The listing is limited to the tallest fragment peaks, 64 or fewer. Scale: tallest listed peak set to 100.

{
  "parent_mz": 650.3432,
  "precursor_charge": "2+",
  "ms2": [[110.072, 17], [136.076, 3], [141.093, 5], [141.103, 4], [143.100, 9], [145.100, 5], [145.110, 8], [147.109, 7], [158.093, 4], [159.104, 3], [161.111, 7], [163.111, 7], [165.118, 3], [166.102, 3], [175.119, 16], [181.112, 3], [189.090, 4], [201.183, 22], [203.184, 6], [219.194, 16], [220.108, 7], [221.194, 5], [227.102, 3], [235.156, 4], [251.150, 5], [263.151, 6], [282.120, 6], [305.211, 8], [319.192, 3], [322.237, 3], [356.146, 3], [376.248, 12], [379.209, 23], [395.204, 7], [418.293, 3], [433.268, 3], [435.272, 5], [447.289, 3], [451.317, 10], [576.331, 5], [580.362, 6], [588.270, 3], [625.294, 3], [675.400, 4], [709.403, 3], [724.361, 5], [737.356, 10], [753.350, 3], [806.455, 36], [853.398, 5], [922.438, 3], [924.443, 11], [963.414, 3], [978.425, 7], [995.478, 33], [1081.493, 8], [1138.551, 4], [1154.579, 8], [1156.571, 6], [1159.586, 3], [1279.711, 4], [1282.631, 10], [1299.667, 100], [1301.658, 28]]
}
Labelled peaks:
imm Y: 136.076
y1-NH3: 158.093
y1: 175.119
cleaved tag: 305.211
b1: 376.248
b2: 447.289
b3: 576.331
y5: 625.294
b4: 675.400
y6: 724.361
y7: 853.398
y8: 924.443
Proposed sequence: (+304.21)-AAEVYGTER - moderate, 75%
Observed mass: 1298.672 Da

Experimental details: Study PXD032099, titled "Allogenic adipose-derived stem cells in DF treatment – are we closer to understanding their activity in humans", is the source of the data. The sample was obtained from Homo sapiens. Experimental condition: material: wound scraping; clinical group: neuropathic diabetic foot ulcer. The sample was digested using trypsin. Spectrometer: Q Exactive. Where isotope peaks gave a fragment's charge, it was converted to its singly charged m/z.